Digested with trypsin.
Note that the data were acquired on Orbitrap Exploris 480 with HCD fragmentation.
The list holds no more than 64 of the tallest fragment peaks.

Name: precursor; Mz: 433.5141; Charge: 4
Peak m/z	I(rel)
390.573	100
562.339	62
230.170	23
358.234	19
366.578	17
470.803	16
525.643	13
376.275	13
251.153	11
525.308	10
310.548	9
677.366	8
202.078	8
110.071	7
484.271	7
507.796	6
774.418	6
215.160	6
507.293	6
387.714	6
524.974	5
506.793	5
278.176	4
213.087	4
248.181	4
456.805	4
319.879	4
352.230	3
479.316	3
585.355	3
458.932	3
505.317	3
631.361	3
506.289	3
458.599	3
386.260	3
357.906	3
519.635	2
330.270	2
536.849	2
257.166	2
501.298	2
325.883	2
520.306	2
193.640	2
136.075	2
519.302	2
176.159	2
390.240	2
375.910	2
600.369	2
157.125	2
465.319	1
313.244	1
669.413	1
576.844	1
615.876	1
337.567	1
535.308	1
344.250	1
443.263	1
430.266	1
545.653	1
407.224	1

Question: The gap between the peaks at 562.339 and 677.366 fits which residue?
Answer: Observed 115.027, residue mass 115.027, matched to asparagine (N) with deamidation.

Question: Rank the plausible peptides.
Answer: (+229.16)-RDVK(+229.16)PN(+0.98)GEK(+229.16)
How sure: 99%
Alternative assignments: n/a

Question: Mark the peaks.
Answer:
193.640: b(1)²⁺
213.087: int PN(+0.98)
230.170: intact tag
251.153: b(2)²⁺
319.879: b(4)³⁺
352.230: b(5)³⁺
376.275: y(1)
387.714: y(5)²⁺
390.573: b(6)³⁺
470.803: b(4)-NH3²⁺
479.316: b(4)²⁺
484.271: b(2)-NH3
501.298: b(2)
505.317: y(2)
562.339: y(3)
576.844: b(6)-NH3²⁺
585.355: b(6)²⁺
600.369: b(3)
615.876: y(7)²⁺
669.413: int DVK(+229.16)P
677.366: y(4)
774.418: y(5)

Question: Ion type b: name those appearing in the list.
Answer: b1, b2, b3, b4, b5 and b6.

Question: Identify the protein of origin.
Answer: Ferrous iron transport protein B (feoB, A0A5R9PV54, Chryseobacterium indologenes), residues 609 to 617 (other genes whose proteins hold it: 3).

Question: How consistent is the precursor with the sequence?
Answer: -1.3 ppm, based on a calculated m/z of 433.5147.